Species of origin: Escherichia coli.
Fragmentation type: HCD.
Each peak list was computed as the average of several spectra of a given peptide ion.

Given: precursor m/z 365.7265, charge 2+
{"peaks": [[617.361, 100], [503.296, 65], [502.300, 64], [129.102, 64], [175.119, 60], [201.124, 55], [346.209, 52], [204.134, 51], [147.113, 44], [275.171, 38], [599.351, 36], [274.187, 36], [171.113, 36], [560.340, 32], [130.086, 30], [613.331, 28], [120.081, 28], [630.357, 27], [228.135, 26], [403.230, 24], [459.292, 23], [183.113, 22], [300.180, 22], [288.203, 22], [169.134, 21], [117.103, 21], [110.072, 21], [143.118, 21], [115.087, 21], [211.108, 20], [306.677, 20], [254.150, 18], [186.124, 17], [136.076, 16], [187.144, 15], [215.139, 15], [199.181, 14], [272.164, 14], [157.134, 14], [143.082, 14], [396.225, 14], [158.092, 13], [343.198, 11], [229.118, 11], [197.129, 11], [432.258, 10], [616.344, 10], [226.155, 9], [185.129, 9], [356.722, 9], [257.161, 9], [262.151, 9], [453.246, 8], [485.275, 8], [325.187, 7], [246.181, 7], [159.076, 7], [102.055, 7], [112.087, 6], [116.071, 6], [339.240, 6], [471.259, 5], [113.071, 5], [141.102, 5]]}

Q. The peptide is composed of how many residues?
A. It contains 8 residues.

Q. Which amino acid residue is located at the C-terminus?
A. K (lysine).

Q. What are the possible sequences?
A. LGTLAAGK
How sure: 99%

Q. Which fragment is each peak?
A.
- y7+, 617.36
- y1-H2O+, 129.10
- y4+, 346.21
- y2+, 204.13
- y1+, 147.11
- y3+, 275.17
- y7-H2O+, 599.35
- b2+, 171.11
- y6+, 560.34
- y1-NH3+, 130.09
- y5+, 459.29
- y7-H2O++, 300.18
- a2+, 143.12
- b3-H2O+, 254.15
- y2-H2O+, 186.12
- b3+, 272.16
- internal GTLA, 343.20
- precursor-H2O++, 356.72
- y3-H2O+, 257.16

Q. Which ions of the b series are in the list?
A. b2 and b3.